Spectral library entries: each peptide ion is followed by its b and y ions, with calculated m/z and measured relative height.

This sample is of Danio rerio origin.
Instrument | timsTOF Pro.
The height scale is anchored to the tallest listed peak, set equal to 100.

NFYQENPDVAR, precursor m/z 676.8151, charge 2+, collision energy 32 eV
246.156(10) = y2+
262.119(100) = b2+
345.224(10) = y3+
425.182(32) = b3+
460.251(58) = y4+
553.241(15) = b4+
557.304(43) = y5+
671.347(62) = y6+
682.283(40) = b5+
796.326(23) = b6+
800.390(34) = y7+
928.448(45) = y8+
1091.512(39) = y9+

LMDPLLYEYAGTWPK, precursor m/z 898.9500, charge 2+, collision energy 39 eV
244.166(19) = y2+
245.132(8) = b2+
360.159(40) = b3+
430.245(12) = y3+
457.212(14) = b4+
531.293(8) = y4+
570.296(31) = b5+
588.314(27) = y5+
659.351(20) = y6+
683.380(54) = b6+
822.414(20) = y7+
846.443(33) = b7+
951.457(50) = y8+
975.486(4) = b8+
1114.520(100) = y9+
1138.549(2) = b9+
1209.586(1) = b10+
1227.604(3) = y10+
1266.608(2) = b11+
1340.688(2) = y11+
1437.741(5) = y12+
1552.768(5) = y13+

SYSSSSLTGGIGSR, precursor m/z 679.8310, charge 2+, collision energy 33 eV
251.103(100) = b2+
319.172(30) = y3+
338.135(51) = b3+
425.167(31) = b4+
432.257(53) = y4+
489.278(15) = y5+
512.199(27) = b5+
546.299(83) = y6+
599.231(48) = b6+
647.347(52) = y7+
760.431(45) = y8+
813.362(47) = b8+
847.463(60) = y9+
934.495(42) = y10+
1021.527(12) = y11+
1108.559(45) = y12+

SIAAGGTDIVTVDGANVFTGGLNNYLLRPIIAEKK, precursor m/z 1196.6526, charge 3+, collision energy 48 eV
272.160(80) = b3+
343.198(62) = b4+
400.219(32) = b5+
457.241(58) = b6+
475.287(53) = y4+
558.288(27) = b7+
588.372(35) = y5+
590.892(61) = y10++
672.424(49) = y11++
673.315(17) = b8+
786.399(65) = b9+
798.508(42) = y7+
843.009(37) = y14++
871.520(26) = y15++
885.468(39) = b10+
900.031(22) = y16++
950.554(100) = y17++
986.515(40) = b11+
1024.089(20) = y18++
1085.584(15) = b12+
1130.644(72) = y20++
1194.674(23) = y22++
1200.611(11) = b13+
1252.187(39) = y23++
1301.721(22) = y24++
1352.245(25) = y25++
1694.417(10) = y33++

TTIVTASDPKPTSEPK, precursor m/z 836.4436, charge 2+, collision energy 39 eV
244.166(12) = y2+
316.187(75) = b3+
373.208(43) = y3+
415.255(60) = b4+
460.240(15) = y4+
516.303(51) = b5+
561.288(41) = y5+
587.340(80) = b6+
658.341(92) = y6+
674.372(28) = b7+
786.436(45) = y7+
789.399(76) = b8+
883.488(100) = y8+
998.515(28) = y9+
1085.547(40) = y10+
1156.584(25) = y11+
1212.647(31) = b12+
1257.632(79) = y12+
1356.701(15) = y13+

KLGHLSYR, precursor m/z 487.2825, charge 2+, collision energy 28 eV
338.182(46) = y2+
425.214(31) = y3+
436.267(21) = b4+
538.298(20) = y4+
549.351(25) = b5+
675.357(64) = y5+
732.379(100) = y6+
845.463(20) = y7+

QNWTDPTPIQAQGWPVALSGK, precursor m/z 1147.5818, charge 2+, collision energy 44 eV
243.109(19) = b2+
291.166(65) = y3+
404.250(18) = y4+
429.188(30) = b3+
475.287(63) = y5+
530.236(22) = b4+
574.356(12) = y6+
645.263(38) = b5+
671.409(100) = y7+
742.315(26) = b6+
843.363(5) = b7+
857.488(6) = y8+
914.509(18) = y9+
1042.568(18) = y10+
1053.500(17) = b9+
1113.605(11) = y11+
1354.748(22) = y13+
1380.654(5) = b12+
1649.901(9) = y16+